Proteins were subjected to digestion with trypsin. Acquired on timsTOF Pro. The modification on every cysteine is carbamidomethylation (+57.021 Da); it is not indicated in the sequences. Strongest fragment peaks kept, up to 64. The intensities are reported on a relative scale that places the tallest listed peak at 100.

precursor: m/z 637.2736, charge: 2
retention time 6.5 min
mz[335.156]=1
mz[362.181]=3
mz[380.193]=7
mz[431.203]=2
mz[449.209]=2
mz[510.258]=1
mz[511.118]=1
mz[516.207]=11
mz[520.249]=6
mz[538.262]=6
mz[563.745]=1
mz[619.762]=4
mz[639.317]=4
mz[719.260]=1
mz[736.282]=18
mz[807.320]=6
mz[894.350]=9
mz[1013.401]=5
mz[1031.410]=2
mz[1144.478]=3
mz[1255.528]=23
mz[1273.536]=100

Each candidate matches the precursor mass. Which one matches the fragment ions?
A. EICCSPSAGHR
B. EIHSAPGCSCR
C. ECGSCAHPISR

Candidate B, EIHSAPGCSCR.

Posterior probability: 99%
Annotation:
335.16 y2
362.18 b3-H2O
380.19 b3
449.21 b4-H2O
516.21 y9++
520.25 b5-H2O
538.26 b5
563.75 y10-H2O++
719.26 y6-NH3
736.28 y6
807.32 y7
894.35 y8
1013.40 y9-H2O
1031.41 y9
1144.48 y10
1273.54 precursor